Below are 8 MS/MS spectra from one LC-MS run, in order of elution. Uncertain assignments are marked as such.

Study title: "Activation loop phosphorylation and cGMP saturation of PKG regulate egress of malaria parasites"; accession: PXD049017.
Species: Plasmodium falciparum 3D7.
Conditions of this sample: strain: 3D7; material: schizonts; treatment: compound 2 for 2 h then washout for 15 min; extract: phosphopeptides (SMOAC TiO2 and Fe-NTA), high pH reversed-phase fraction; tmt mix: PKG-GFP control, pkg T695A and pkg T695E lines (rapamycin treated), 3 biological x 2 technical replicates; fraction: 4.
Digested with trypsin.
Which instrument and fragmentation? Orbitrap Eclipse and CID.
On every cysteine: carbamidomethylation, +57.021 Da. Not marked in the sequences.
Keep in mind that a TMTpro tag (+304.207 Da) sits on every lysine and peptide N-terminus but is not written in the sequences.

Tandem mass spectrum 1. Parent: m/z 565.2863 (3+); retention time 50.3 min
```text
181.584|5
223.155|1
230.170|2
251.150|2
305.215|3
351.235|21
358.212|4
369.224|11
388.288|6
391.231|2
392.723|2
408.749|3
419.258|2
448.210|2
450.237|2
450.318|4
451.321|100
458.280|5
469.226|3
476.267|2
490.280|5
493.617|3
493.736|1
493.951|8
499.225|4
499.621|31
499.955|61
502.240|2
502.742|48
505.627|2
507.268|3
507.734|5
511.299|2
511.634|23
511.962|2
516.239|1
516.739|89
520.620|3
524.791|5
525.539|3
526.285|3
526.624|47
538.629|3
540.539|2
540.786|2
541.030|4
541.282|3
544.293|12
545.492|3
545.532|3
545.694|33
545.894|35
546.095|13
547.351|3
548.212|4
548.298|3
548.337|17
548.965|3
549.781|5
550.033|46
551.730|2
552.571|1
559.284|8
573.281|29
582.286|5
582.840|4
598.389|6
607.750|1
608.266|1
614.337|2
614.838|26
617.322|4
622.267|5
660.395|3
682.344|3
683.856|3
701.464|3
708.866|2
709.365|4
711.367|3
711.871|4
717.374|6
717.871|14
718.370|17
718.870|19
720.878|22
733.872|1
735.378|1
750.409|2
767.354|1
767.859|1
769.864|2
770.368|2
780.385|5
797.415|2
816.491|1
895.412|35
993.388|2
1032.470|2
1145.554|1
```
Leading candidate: NES[+79.9663]YDHLK
Confidence: 0.99
Not ruled out: -
Error: +0.1 ppm
Share of listed intensity explained: 33%
Bond coverage: 6 of 7
Matched peaks: {"y1 +K": 451.321, "y3 +HL": 701.464, "y3++": 351.235, "y4 +D": 816.491, "y4++": 408.749, "y5++ +Y": 490.280, "b1 +N": 419.258, "b2 +E": 548.298, "b5 +S[+79.9663]YD": 993.388, "b7++ +HL": 622.267, "y6-H3PO4++": 524.791, "b3-H3PO4": 617.322, "b4-H3PO4": 780.385, "b5-H3PO4": 895.412, "b6-H3PO4": 1032.470, "b6-H3PO4++": 516.739, "b7-H3PO4": 1145.554, "b7-H3PO4++": 573.281, "precursor-H2O+++": 559.284, "intact tag": 305.215}

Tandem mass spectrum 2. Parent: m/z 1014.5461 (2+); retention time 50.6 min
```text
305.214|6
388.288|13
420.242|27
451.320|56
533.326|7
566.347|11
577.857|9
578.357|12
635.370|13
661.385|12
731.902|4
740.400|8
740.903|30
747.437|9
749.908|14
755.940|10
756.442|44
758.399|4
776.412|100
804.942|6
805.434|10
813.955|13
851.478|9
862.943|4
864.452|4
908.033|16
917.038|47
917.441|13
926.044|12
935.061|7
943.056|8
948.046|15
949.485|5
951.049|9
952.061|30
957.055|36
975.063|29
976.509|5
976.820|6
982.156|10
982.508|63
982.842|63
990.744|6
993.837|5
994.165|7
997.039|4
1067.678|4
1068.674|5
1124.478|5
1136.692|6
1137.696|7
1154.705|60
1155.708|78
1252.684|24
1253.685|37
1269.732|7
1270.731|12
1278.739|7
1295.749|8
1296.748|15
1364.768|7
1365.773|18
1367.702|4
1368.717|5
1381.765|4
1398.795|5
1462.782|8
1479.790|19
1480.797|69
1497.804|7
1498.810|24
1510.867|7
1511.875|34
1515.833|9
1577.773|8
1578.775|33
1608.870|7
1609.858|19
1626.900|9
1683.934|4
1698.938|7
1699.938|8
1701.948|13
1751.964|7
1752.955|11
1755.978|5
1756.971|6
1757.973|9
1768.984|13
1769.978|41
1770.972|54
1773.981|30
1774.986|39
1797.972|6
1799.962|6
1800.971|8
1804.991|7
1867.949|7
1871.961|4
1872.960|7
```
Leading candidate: DLQDSKS[+79.9663]DK
Confidence: 0.98
Not ruled out: -
Error: +0.9 ppm
Share of listed intensity explained: 30%
Bond coverage: 7 of 8
Matched peaks: {"y1 +K": 451.320, "y2 +D": 566.347, "y5 +SKS[+79.9663]": 1252.684, "y6 +D": 1367.702, "b1 +D": 420.242, "b2 +L": 533.326, "b3 +Q": 661.385, "b4 +D": 776.412, "b6 +SK": 1295.749, "b8 +S[+79.9663]D": 1577.773, "y3-H3PO4": 635.370, "y4-H3PO4": 1067.678, "y5-H3PO4": 1154.705, "y5-H3PO4++": 577.857, "y6-H3PO4": 1269.732, "y8-H3PO4": 1510.867, "y8-H3PO4++": 755.940, "b4-H2O": 758.399, "b7-H3PO4": 1364.768, "b8-H3PO4": 1479.790, "b8-H3PO4++": 740.400, "intact tag": 305.214, "y5-H3PO4++ 13C": 578.357, "y4-H3PO4 13C": 1068.674, "y5-H3PO4 13C": 1155.708}

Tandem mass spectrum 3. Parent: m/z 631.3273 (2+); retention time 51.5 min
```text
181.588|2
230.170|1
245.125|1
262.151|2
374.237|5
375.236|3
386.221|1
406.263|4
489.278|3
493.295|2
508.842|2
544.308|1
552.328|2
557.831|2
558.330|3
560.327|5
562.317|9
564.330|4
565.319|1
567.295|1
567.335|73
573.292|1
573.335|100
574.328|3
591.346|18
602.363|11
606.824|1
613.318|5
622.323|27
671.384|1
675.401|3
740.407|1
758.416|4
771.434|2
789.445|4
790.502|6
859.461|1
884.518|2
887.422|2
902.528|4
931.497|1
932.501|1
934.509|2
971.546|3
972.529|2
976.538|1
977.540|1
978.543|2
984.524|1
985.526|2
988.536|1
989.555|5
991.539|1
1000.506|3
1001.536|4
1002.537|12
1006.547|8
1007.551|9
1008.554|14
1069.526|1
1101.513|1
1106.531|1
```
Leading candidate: TSS[+79.9663]LNLSR
Confidence: 0.98
Not ruled out: -
Error: +0.1 ppm
Share of listed intensity explained: 22%
Bond coverage: 6 of 7
Matched peaks: {"y2 +SR": 262.151, "y3 +L": 375.236, "y4 +N": 489.278, "y5 +L": 602.363, "b1 +T": 406.263, "b2 +S": 493.295, "b5 +S[+79.9663]LN": 887.422, "b6 +L": 1000.506, "y2-NH3": 245.125, "y6-H3PO4": 671.384, "y7-H3PO4": 758.416, "b3-H3PO4": 562.317, "b4-H3PO4": 675.401, "b5-H3PO4": 789.445, "b6-H3PO4": 902.528, "b7-H3PO4": 989.555, "b7-H2O": 1069.526, "precursor-H2O++": 622.323}

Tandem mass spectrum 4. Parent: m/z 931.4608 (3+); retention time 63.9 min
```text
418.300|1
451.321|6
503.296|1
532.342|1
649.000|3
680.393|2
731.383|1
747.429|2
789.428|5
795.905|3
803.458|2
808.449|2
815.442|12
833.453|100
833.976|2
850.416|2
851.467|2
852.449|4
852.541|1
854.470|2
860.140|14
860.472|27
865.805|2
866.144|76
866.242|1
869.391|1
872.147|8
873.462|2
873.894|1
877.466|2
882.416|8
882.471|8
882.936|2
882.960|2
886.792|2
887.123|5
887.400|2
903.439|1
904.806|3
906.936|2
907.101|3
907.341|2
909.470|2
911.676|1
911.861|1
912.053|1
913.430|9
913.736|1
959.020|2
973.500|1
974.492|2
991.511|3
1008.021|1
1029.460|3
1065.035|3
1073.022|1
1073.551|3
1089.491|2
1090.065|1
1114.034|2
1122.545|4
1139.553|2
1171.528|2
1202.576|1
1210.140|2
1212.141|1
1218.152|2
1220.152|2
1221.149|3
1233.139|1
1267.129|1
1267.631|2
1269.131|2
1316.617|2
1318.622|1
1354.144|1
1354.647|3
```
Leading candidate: LNSQS[+79.9663]DKEINS[+79.9663]QNDK
Confidence: 0.95
Not ruled out: -
Error: -0.2 ppm
Share of listed intensity explained: 21%
Bond coverage: 11 of 14
Matched peaks: {"y1 +K": 451.321, "y3 +ND": 680.393, "y4 +Q": 808.449, "y6 +NS[+79.9663]": 1089.491, "y7 +I": 1202.576, "y9++ +KE": 882.471, "b1 +L": 418.300, "b2 +N": 532.342, "b4 +SQ": 747.429, "b6 +S[+79.9663]D": 1029.460, "b7++ +K": 731.383, "b8++ +E": 795.905, "b9++ +I": 852.449, "b10++ +N": 909.470, "b14++": 1171.528, "y5-H3PO4": 877.466, "y6-H3PO4": 991.511, "y9-H2O++": 873.462, "y11-H3PO4++": 974.492, "b9-H3PO4++": 803.458, "b10-H3PO4++": 860.472, "b12-H3PO4++": 1008.021, "b13-H3PO4++": 1065.035, "b14-H3PO4++": 1122.545}

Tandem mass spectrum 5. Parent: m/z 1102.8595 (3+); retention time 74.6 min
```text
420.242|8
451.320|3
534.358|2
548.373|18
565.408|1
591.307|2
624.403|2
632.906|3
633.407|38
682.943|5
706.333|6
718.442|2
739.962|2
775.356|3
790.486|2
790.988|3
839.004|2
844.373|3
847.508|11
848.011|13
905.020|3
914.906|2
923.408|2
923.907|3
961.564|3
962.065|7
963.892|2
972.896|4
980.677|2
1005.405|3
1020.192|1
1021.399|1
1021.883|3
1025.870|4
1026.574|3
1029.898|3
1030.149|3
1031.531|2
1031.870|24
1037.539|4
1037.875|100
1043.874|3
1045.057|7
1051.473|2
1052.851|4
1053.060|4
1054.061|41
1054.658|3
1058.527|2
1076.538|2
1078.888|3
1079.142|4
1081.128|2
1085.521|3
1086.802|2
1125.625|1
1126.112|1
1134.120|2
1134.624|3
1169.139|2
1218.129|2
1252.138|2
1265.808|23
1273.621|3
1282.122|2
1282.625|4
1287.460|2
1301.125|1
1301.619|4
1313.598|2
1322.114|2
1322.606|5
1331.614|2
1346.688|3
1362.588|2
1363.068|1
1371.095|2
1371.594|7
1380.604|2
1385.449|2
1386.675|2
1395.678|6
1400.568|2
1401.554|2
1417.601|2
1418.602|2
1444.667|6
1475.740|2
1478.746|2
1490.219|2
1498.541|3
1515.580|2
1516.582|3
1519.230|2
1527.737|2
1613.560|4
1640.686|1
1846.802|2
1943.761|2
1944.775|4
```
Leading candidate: DGNDS[+79.9663]S[+79.9663]SEELDNTNVPTSKPK
Confidence: 0.70
Not ruled out: DGNDS[+79.9663]SS[+79.9663]EELDNTNVPTSKPK (0.15); DGNDSS[+79.9663]S[+79.9663]EELDNTNVPTSKPK (0.10)
Matched peaks under the best match: {"y1 +K": 451.320, "y2 +P": 548.373, "y3 +K": 980.677, "y4++ +S": 534.358, "y6 +PT": 1265.808, "y6++": 633.407, "y7++ +V": 682.943, "y8++ +N": 739.962, "y9++ +T": 790.486, "y10++ +N": 847.508, "y11++ +D": 905.020, "y12++ +L": 961.564, "y15++ +SEE": 1134.120, "y17++ +S[+79.9663]S[+79.9663]": 1301.125, "b1 +D": 420.242, "b3 +GN": 591.307, "b4 +D": 706.333, "b9": 1385.449, "b10 +L": 1498.541, "b11 +D": 1613.560, "y6-H2O++": 624.403, "y17-H3PO4++": 1252.138, "b5-H3PO4": 775.356, "b9-H3PO4": 1287.460, "b11-H3PO4": 1515.580, "b19-H2O++": 1371.095, "b19-NH3++": 1371.594, "internal-PTSK": 718.442, "y9++ 13C": 790.988, "y10++ 13C": 848.011, "y15++ 13C": 1134.624, "y17++ 13C": 1301.619, "b11-H3PO4 13C": 1516.582}

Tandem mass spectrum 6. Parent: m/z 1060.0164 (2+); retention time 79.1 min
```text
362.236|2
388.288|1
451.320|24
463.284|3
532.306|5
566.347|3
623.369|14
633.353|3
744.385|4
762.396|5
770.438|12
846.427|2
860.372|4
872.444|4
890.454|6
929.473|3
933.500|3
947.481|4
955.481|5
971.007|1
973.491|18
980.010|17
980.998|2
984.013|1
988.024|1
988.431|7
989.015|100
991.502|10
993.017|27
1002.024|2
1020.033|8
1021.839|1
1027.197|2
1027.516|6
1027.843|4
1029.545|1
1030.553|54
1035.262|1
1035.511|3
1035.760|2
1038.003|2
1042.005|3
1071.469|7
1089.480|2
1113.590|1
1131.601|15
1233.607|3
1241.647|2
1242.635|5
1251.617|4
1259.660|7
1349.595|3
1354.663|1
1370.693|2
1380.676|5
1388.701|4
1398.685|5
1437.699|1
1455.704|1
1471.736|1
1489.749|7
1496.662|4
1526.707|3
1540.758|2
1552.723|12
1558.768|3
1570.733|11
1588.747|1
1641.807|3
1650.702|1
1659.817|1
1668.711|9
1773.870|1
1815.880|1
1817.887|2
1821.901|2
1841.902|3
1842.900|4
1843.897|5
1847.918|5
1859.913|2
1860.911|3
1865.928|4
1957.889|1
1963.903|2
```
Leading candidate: GTS[+79.9663]TEQTPYFGDK
Confidence: 0.95
Not ruled out: -
Error: +0.7 ppm
Share of listed intensity explained: 46%
Bond coverage: 12 of 12
Matched peaks: {"y1 +K": 451.320, "y2 +D": 566.347, "y3 +G": 623.369, "y4 +F": 770.438, "y5 +Y": 933.500, "y6 +P": 1030.553, "y7 +T": 1131.601, "y8 +Q": 1259.660, "y9 +E": 1388.701, "y10 +T": 1489.749, "b1 +G": 362.236, "b2 +T": 463.284, "b5 +S[+79.9663]TE": 860.372, "b6 +Q": 988.431, "b7 +T": 1089.480, "b9 +PY": 1349.595, "b10 +F": 1496.662, "b12 +GD": 1668.711, "y7-H2O": 1113.590, "y8-H2O": 1241.647, "y8-NH3": 1242.635, "y9-H2O": 1370.693, "y10-H2O": 1471.736, "y11-H3PO4": 1558.768, "y12-H3PO4": 1659.817, "b3-H3PO4": 532.306, "b4-H3PO4": 633.353, "b5-H3PO4": 762.396, "b6-H3PO4": 890.454, "b7-H3PO4": 991.502, "b7-H2O": 1071.469, "b9-H3PO4": 1251.617, "b10-H3PO4": 1398.685, "b11-H3PO4": 1455.704, "b12-H3PO4": 1570.733, "b12-H2O": 1650.702}

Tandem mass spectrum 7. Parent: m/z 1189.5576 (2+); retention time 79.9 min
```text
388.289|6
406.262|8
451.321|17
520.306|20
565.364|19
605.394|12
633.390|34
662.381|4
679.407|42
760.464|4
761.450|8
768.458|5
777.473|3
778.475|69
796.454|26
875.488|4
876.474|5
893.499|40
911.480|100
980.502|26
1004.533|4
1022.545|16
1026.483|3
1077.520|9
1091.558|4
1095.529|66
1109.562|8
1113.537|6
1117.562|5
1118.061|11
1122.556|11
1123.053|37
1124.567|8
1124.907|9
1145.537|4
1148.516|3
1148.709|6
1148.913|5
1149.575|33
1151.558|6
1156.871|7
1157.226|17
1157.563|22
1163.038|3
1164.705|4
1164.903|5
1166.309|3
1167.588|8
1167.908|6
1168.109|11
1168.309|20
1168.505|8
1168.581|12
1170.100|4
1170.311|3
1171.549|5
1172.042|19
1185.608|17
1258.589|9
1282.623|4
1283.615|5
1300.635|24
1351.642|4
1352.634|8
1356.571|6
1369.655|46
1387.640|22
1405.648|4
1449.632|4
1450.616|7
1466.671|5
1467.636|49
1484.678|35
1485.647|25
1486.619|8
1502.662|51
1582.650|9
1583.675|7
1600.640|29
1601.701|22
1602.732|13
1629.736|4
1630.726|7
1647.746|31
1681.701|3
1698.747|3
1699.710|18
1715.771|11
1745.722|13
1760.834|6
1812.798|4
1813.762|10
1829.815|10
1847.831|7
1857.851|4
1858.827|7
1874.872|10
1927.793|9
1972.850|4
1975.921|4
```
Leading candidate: TNIYDS[+79.9663]DYEDVNNK
Confidence: 0.99
Not ruled out: -
Error: +1.5 ppm
Share of listed intensity explained: 69%
Bond coverage: 13 of 13
Matched peaks: {"y1 +K": 451.321, "y2 +N": 565.364, "y3 +N": 679.407, "y4 +V": 778.475, "y5 +D": 893.499, "y6 +E": 1022.545, "y7 +Y": 1185.608, "y8 +D": 1300.635, "y9 +S[+79.9663]": 1467.636, "y10 +D": 1582.650, "y11 +Y": 1745.722, "y13 +NI": 1972.850, "b1 +T": 406.262, "b2 +N": 520.306, "b3 +I": 633.390, "b4 +Y": 796.454, "b5 +D": 911.480, "b8 +S[+79.9663]DY": 1356.571, "b10 +ED": 1600.640, "b11 +V": 1699.710, "b12 +N": 1813.762, "b13 +N": 1927.793, "y3-NH3": 662.381, "y4-H2O": 760.464, "y4-NH3": 761.450, "y5-H2O": 875.488, "y5-NH3": 876.474, "y6-H2O": 1004.533, "y7-H2O": 1167.588, "y7-NH3": 1168.581, "y8-H2O": 1282.623, "y8-NH3": 1283.615, "y9-H3PO4": 1369.655, "y9-H2O": 1449.632, "y9-NH3": 1450.616, "y10-H3PO4": 1484.678, "y11-H3PO4": 1647.746, "y12-H3PO4": 1760.834, "y13-H3PO4": 1874.872, "b6-H3PO4": 980.502, "b7-H3PO4": 1095.529, "b8-H3PO4": 1258.589, "b9-H3PO4": 1387.640, "b10-H3PO4": 1502.662, "b11-H2O": 1681.701, "b12-H3PO4": 1715.771, "b13-H3PO4": 1829.815, "a3": 605.394, "a4": 768.458}

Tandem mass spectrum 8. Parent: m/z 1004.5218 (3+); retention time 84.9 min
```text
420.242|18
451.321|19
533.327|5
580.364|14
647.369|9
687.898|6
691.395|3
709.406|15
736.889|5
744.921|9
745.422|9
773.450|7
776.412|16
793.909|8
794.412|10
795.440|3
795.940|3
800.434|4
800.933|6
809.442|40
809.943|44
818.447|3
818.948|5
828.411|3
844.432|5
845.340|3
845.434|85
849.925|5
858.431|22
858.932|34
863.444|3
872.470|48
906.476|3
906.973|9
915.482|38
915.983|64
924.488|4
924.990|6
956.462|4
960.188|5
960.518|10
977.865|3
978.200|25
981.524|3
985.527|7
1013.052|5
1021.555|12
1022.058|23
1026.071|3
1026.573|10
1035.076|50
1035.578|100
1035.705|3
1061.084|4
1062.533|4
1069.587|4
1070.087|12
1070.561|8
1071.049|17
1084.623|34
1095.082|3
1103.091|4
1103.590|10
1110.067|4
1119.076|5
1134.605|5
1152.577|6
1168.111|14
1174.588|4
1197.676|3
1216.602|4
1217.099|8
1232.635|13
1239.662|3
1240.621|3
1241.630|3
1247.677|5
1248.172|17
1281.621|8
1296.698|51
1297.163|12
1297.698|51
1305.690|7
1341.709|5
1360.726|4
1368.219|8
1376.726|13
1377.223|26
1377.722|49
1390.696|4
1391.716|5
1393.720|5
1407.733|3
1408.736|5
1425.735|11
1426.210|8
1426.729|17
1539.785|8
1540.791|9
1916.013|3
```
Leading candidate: DLNES[+79.9663]PKNEPDIVYEEK
Confidence: 0.99
Not ruled out: -
Error: +2.6 ppm
Share of listed intensity explained: 71%
Bond coverage: 13 of 16
Matched peaks: {"y1 +K": 451.321, "y2 +E": 580.364, "y3 +E": 709.406, "y4 +Y": 872.470, "y6 +IV": 1084.623, "y8 +PD": 1296.698, "y9 +E": 1425.735, "y10 +N": 1539.785, "y12++ +PK": 1035.076, "b1 +D": 420.242, "b2 +L": 533.327, "b3 +N": 647.369, "b4 +E": 776.412, "b7++ +S[+79.9663]PK": 736.889, "b8++ +N": 793.909, "b9++ +E": 858.431, "b15++": 1216.602, "y3-H2O": 691.395, "y9-H2O": 1407.733, "y12-H2O++": 1026.071, "y12-NH3++": 1026.573, "y13-H3PO4++": 1069.587, "y13-NH3++": 1110.067, "y14-NH3++": 1174.588, "y16-H3PO4++": 1247.677, "b5-H3PO4": 845.434, "b7-H3PO4++": 687.898, "b8-H3PO4++": 744.921, "b9-H3PO4++": 809.442, "b9-NH3++": 849.925, "b11-H3PO4++": 915.482, "b13-H3PO4++": 1021.555, "b14-H3PO4++": 1103.091, "internal-PKNE": 773.450, "internal-PKNEPD": 985.527, "b8-H3PO4++ 13C": 745.422, "b8++ 13C": 794.412, "b9-H3PO4++ 13C": 809.943, "b9++ 13C": 858.932, "b11-H3PO4++ 13C": 915.983, "b13-H3PO4++ 13C": 1022.058, "y12++ 13C": 1035.578, "b14-H3PO4++ 13C": 1103.590, "b15++ 13C": 1217.099, "y8 13C": 1297.698, "y9-H2O 13C": 1408.736, "y9 13C": 1426.729, "y10 13C": 1540.791}